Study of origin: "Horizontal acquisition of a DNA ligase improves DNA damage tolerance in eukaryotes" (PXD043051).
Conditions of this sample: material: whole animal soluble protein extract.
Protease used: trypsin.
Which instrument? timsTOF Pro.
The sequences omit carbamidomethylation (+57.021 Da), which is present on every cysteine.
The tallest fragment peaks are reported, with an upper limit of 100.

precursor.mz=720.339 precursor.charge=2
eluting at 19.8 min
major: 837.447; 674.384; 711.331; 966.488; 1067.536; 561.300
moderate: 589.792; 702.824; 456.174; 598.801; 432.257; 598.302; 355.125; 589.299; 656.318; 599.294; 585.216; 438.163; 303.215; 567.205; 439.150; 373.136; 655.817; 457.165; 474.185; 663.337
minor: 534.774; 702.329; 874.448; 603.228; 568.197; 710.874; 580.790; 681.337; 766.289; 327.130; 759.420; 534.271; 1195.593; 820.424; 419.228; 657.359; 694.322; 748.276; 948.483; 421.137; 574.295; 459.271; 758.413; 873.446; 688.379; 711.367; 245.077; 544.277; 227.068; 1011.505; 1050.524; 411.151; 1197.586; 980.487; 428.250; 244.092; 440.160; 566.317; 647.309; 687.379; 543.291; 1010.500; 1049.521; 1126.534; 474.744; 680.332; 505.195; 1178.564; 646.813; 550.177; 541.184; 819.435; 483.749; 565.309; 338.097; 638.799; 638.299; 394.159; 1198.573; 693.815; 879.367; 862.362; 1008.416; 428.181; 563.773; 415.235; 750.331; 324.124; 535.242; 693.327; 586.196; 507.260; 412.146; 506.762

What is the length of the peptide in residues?
The peptide is 11 residues long.

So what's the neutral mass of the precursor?
1438.663 Da, which is the difference m/z − 1.00728 multiplied by 2.

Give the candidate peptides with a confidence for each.
EDQTEYLEEKR
Confidence: almost certain, 99%

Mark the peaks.
y2 = 303.215 | y3 = 432.257 | y4 = 561.300 | y5 = 674.384 | y6 = 837.447 | y6²⁺ = 419.228 | y7 = 966.488 | y7²⁺ = 483.749 | y8 = 1067.536 | y8²⁺ = 534.271 | y9 = 1195.593 | y9²⁺ = 598.302 | y10²⁺ = 655.817 | b2 = 245.077 | b3 = 373.136 | b4 = 474.185 | b5 = 603.228 | b6 = 766.289 | b7 = 879.367 | b8 = 1008.416 | y3-NH3 = 415.235 | y4-H2O = 543.291 | y4-NH3 = 544.277 | y5-NH3 = 657.359 | y6-H2O = 819.435 | y6-NH3 = 820.424 | y7-H2O = 948.483 | y7-H2O²⁺ = 474.744 | y8-H2O = 1049.521 | y9-NH3 = 1178.564 | y9-H2O²⁺ = 589.299 | y9-NH3²⁺ = 589.792 | y10-H2O²⁺ = 646.813 | y10-NH3²⁺ = 647.309 | b2-H2O = 227.068 | b3-H2O = 355.125 | b4-H2O = 456.174 | b5-H2O = 585.216 | b5-NH3 = 586.196 | b6-H2O = 748.276 | precursor-H2O²⁺ = 711.331 | int DQ = 244.092 | int TEY = 394.159 | int EYLE = 535.242 | y9²⁺+i = 598.801 | y10²⁺+i = 656.318 | y8-H2O+i = 1050.524
Apparently also in the isolation window: LKADHDALDVANR [z=2] - b4 = 428.250 | b5 = 565.309 | y5 = 574.295 | b6 = 680.332 | y6 = 687.379 | y7 = 758.413 | y8 = 873.446 | y9 = 1010.500